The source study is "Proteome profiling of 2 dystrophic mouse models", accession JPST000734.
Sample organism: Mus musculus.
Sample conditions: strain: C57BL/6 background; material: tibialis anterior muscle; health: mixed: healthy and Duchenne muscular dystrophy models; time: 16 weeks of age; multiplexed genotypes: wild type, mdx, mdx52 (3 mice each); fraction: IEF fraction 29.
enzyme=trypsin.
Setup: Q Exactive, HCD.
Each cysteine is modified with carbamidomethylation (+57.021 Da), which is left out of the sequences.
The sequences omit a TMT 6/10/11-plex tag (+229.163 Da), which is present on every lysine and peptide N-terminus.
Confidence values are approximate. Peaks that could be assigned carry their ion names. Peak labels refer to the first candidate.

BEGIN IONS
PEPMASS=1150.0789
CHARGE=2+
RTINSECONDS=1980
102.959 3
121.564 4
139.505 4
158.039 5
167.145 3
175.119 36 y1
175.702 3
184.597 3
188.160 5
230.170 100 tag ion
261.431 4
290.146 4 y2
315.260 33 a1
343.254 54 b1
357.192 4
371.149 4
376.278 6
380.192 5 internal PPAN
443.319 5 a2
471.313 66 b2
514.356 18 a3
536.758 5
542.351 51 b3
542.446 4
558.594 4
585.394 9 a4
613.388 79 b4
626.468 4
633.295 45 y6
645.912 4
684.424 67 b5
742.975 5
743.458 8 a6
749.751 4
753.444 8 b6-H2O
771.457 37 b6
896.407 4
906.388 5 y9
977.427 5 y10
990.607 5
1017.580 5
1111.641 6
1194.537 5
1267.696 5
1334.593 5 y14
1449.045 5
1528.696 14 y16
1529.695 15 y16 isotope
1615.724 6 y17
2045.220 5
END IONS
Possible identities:
1. IQAAASPPANATAASDTNAGDR (confidence 0.99)
Formula: C91[13C]4H156N29[15N]O36; Bonds covered: 12 of 21; From protein: Glycogen synthase kinase-3 beta (Gsk3b, Q9WV60); Protein positions: 384-405; Stretches of unproven order: A9-T12, A14-D16, T17-G20